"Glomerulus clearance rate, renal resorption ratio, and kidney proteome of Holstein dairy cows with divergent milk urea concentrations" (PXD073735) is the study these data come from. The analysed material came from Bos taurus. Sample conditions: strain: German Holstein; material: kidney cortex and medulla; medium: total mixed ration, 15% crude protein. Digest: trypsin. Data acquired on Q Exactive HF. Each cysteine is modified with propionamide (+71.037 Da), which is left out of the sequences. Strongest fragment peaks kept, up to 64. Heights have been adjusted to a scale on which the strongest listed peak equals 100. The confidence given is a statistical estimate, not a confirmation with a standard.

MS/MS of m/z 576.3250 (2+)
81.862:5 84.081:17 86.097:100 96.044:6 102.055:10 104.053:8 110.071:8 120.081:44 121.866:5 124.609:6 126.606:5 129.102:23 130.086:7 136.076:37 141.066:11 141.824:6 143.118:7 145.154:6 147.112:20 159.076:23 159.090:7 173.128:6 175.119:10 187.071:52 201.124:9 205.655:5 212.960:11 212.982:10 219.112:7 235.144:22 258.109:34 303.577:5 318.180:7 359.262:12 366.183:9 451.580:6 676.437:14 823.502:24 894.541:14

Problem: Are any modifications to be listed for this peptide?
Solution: The answer is no.

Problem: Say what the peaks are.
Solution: 147.112 y1; 359.262 y3; 676.437 y6; 823.502 y7; 894.541 y8; 187.071 b2; 258.109 b3; 129.102 y1-H2O; 130.086 y1-NH3; 159.076 a2; 219.112 internal-AF; 318.180 internal-AFV; 366.183 internal-FAF; 84.081 imm. K-NH3; 86.097 imm. L/I; 102.055 imm. E; 120.081 imm. F

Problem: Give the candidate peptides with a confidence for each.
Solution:
* GEAAFAFVVLK - 99%

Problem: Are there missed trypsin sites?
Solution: None.

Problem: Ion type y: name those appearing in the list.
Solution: y1, y3, y6, y7 and y8.